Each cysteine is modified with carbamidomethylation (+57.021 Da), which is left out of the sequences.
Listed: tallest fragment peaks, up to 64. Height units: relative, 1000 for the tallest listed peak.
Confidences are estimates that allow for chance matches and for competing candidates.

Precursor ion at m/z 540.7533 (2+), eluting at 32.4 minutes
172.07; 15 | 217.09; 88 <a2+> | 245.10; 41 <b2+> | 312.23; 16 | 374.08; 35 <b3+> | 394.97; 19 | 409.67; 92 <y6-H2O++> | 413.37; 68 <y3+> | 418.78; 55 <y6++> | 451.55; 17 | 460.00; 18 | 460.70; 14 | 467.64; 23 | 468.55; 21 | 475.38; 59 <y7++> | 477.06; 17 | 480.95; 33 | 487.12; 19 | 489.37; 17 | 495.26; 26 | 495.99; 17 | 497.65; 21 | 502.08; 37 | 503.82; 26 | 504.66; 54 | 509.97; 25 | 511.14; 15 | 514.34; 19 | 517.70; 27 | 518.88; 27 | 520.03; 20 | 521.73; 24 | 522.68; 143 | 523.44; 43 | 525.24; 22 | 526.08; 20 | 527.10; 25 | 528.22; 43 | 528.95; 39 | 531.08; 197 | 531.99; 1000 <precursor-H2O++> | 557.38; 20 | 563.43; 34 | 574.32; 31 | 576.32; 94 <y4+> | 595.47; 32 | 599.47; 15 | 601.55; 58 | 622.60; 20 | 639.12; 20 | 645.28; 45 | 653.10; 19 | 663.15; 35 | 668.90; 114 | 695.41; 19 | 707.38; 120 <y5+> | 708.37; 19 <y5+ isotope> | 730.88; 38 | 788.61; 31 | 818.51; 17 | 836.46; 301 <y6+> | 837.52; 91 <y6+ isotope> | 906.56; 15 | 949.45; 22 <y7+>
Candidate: MIEMYTHR
ID confidence: confident, 99%
Mods: none; Formula: C46H73N13O13S2; Monoisotopic mass: 1079.4892 Da; Mass error: +2.6 ppm; Bond coverage: 5 of 7; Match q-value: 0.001; From protein: Protein DML1 (DML1, Q03652); Location: 391-398; Organism: Saccharomyces cerevisiae; Stretches of unproven order: T6-R8

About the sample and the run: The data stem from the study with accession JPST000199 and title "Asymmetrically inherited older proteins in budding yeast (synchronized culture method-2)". The sample was taken from Saccharomyces cerevisiae. Sample details: run type: fraction series; material: daughter cells; time: one synchronized cell cycle from virgin G1 cells; fraction: 15. Peptides were produced with trypsin as the protease. Instrument = LTQ Orbitrap. MS2 resolution: low (0.5 m/z tolerance).